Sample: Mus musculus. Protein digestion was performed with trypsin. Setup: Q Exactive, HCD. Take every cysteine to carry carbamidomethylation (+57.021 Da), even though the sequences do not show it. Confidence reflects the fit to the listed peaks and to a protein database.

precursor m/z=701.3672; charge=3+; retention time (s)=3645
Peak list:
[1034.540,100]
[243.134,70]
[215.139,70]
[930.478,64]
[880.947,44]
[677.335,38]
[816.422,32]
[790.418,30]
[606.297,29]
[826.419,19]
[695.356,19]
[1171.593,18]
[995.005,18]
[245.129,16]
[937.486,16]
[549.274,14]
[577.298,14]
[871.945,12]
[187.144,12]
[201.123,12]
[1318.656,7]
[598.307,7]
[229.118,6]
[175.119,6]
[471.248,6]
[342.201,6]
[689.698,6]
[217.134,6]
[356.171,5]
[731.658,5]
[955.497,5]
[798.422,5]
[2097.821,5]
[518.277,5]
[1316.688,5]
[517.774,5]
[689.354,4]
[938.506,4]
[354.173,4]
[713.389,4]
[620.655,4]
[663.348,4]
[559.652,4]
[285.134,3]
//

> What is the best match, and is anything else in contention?
LEVEK(gg)AFHPFIAGPYNR, 0.99

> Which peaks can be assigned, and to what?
{"y1": 175.12, "int(EV-CO)": 201.12, "a2": 215.14, "int(PF-CO)": 217.13, "int(EV)": 229.12, "b2": 243.13, "int(PF)": 245.13, "int(FH)": 285.13, "b3": 342.20, "int(AFH)": 356.17, "b4": 471.25, "y9^2+": 517.77, "y9^2+ 13C": 518.28, "y4": 549.27, "int(K(gg)AFH)": 598.31, "y5": 606.30, "y15^3+": 620.66, "y6": 677.34, "y12^2+": 695.36, "b5": 713.39, "y7": 790.42, "y13^2+": 816.42, "y14-H2O^2+": 871.95, "y14^2+": 880.95, "y15^2+": 930.48, "y8": 937.49, "y16^2+": 995.01, "y9": 1034.54, "y10": 1171.59, "y11": 1318.66}